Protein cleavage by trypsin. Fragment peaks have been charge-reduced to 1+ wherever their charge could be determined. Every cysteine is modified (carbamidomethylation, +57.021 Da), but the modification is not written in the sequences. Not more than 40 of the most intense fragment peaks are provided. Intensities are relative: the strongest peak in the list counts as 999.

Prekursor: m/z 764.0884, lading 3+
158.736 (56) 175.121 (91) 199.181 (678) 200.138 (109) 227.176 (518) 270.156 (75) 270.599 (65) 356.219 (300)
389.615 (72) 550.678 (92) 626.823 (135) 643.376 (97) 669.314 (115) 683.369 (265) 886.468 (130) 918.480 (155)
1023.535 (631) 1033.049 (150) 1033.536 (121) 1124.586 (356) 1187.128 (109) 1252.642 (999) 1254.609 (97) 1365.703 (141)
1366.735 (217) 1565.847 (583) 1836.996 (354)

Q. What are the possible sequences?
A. {"LLEVNGVSLLGATHNEAVNALR": "very high"}

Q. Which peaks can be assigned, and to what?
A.
y1	175.121
a2	199.181
b2	227.176
b3	356.219
y12++	626.823
y6	643.376
y13++	683.369
y8	886.468
y18++	918.480
y9	1023.535
y10	1124.586
y12	1252.642
y13	1365.703
y15	1565.847